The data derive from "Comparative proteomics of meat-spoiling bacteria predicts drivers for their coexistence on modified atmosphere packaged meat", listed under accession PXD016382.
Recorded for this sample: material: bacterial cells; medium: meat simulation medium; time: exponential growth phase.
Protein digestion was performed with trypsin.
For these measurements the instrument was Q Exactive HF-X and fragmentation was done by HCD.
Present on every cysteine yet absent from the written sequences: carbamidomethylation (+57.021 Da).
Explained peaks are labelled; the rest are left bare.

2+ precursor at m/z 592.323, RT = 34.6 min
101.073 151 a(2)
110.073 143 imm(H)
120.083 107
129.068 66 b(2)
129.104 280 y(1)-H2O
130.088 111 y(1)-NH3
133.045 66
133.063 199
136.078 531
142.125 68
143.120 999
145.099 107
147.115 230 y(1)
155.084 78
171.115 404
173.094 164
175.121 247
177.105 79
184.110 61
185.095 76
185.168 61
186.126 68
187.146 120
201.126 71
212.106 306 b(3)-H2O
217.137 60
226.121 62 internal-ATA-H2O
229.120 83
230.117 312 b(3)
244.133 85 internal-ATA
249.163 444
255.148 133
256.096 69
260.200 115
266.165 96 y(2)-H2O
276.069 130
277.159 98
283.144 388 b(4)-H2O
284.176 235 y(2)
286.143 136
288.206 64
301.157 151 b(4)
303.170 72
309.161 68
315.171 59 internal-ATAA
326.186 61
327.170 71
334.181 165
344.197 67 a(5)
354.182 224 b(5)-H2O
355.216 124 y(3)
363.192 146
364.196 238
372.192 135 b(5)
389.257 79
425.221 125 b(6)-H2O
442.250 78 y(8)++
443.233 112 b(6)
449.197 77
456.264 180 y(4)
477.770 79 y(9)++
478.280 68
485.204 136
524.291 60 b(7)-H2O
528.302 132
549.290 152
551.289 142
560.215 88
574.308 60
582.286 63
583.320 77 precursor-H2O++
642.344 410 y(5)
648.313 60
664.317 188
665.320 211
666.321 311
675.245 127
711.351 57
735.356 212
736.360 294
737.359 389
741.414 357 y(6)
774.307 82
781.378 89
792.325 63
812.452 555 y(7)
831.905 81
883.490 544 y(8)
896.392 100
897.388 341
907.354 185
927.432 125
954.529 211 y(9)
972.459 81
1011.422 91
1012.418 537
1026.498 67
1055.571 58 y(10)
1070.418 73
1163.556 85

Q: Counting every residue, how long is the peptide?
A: 12 residues in total.

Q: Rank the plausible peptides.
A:
  GATAAAVWTAHK [firm, 99%]

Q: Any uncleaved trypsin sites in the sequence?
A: Count: 0.